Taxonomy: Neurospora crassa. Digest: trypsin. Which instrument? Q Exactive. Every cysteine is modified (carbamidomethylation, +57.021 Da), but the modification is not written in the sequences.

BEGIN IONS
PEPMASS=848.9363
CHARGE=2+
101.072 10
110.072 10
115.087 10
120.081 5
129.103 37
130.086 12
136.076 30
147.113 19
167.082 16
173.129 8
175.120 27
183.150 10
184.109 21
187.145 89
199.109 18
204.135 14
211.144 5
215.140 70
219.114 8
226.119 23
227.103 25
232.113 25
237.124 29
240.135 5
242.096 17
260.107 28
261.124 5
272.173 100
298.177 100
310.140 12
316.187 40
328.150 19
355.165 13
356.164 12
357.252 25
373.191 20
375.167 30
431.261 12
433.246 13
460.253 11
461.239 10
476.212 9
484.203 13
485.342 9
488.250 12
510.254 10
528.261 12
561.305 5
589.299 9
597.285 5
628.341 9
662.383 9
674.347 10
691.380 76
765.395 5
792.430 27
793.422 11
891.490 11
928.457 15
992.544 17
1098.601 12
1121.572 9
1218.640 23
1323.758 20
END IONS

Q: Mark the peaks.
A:
y1: 147.11
y2: 204.14
y4: 431.26
y6: 691.38
y7: 792.43
y8: 891.49
y9: 992.54
y11: 1218.64
b2: 215.14
b3: 316.19
y1-H2O: 129.10
y1-NH3: 130.09
y6-NH3: 674.35
b3-H2O: 298.18
b4-H2O: 461.24
a2: 187.15
TP internal: 199.11
PE internal: 227.10
YP internal: 261.12
PET-H2O internal: 310.14
PET internal: 328.15
PYN internal: 375.17
TPYN internal: 476.21
PYNI internal: 488.25
imm(Y): 136.08

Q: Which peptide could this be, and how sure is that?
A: TLTYPETVTPYNIGK
How sure: 90%
Runners-up: none close

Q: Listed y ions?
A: y1, y2, y4, y6, y7, y8, y9 and y11.

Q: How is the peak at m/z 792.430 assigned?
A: Peak m/z 792.430 -> y7: the last 7 residues (TPYNIGK), charge 1+.

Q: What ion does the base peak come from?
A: m/z: 298.177 | Ion: b3-H2O | Description: the first 3 residues (TLT), charge 1+ after loss of water

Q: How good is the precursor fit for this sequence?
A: The calculated m/z comes out at 848.9433, for an error of -8.2 ppm.